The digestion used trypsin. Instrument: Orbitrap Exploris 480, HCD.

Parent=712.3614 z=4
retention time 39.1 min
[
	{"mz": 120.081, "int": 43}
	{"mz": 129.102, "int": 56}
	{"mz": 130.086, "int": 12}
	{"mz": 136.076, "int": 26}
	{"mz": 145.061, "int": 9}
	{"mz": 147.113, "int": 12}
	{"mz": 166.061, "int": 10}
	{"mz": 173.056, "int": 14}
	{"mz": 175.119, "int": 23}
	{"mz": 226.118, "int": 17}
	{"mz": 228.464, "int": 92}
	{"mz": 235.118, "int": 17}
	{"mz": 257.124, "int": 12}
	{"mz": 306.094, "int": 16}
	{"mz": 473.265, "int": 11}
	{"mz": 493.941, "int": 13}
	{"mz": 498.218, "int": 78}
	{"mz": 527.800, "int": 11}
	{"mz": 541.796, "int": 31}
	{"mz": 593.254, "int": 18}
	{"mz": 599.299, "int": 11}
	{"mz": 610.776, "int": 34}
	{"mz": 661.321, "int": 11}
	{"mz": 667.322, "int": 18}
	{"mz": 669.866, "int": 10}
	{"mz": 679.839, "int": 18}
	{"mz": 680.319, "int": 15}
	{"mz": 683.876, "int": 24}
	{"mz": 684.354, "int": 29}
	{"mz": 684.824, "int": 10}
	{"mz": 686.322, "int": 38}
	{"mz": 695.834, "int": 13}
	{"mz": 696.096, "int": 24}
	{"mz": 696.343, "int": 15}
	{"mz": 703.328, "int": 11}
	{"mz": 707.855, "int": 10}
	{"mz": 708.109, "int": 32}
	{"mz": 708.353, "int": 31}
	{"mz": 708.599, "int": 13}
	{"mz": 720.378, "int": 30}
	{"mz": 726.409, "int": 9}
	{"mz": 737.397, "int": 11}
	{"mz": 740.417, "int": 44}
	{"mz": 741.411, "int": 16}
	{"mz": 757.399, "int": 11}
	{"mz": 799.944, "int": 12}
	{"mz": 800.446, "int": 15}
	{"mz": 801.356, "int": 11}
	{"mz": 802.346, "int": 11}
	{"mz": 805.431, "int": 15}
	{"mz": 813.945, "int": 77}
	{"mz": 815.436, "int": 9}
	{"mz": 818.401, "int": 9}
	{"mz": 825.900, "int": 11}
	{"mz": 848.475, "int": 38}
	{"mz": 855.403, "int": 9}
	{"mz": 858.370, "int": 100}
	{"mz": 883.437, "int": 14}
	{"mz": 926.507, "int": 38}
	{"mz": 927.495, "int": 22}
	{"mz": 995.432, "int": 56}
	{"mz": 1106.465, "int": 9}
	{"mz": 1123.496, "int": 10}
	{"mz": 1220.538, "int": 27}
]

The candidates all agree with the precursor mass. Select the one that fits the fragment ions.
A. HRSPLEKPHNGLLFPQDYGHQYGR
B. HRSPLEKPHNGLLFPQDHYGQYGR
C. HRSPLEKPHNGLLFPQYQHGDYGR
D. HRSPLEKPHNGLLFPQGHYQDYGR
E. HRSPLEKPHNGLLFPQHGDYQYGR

Option E. Tally of matched b and y ions: 16 for A, 16 for B, 16 for C, 17 for D and 19 for E.

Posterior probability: 0.99
Peak annotations: y1 +R (175.119); y5 (686.322); y6 +D (801.356); y7 +G (858.370); y8 +H (995.432); y8(2+) (498.218); y9 +Q (1123.496); y10 +P (1220.538); y10(2+) (610.776); y14(2+) (825.900); b6 (720.378); b7 +K (848.475); b8(2+) +P (473.265); b9(2+) +H (541.796); b12(2+) +NGL (683.876); b13(2+) +L (740.417); b13(3+) (493.941); b14(2+) +F (813.945); b16(2+) +PQ (926.507); y9-NH3 (1106.465); b14-NH3(2+) (805.431); precursor-H2O(4+) (707.855); precursor-NH3(4+) (708.109); int. GD-CO (145.061); int. GD (173.056); int. PQ (226.118); int. PH (235.118); immonium F (120.081); immonium Y (136.076)